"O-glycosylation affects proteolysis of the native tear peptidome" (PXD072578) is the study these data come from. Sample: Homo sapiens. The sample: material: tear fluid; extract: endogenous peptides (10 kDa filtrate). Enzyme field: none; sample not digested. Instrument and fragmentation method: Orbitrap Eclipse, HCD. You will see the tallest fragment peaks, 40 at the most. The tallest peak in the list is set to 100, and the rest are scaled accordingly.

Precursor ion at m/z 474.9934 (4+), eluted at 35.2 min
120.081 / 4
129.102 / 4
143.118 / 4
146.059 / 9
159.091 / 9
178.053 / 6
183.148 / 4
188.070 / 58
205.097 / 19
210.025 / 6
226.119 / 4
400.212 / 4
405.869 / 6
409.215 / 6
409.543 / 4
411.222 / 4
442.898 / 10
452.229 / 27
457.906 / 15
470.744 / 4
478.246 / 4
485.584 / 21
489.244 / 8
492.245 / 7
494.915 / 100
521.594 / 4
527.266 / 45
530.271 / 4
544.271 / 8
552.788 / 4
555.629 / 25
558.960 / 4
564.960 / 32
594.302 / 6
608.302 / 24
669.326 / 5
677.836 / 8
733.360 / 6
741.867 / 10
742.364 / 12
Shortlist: {"(-17.03)-QRDRPARHPQEQPLW": "good"}
Modifications: cyclisation to pyroglutamate on the N-terminus
Formula: C83H125N29O23
Monoisotopic mass: 1895.9503 Da
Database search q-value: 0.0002
Protein match: Proline-rich protein 4 (PRR4, Q16378)
Residues: 120-134
Order taken from the database: Q1-Q10
Assignments: {"159.09": "immonium W", "205.10": "y1", "226.12": "PQ internal", "409.22": "b10 3+", "452.23": "b11 3+", "492.25": "b8-NH3 2+", "494.92": "b12 3+", "527.27": "b13 3+", "564.96": "b14 3+", "669.33": "b11-NH3 2+", "677.84": "b11 2+", "733.36": "b12-NH3 2+", "741.87": "b12 2+", "742.36": "b12 2+ iso1"}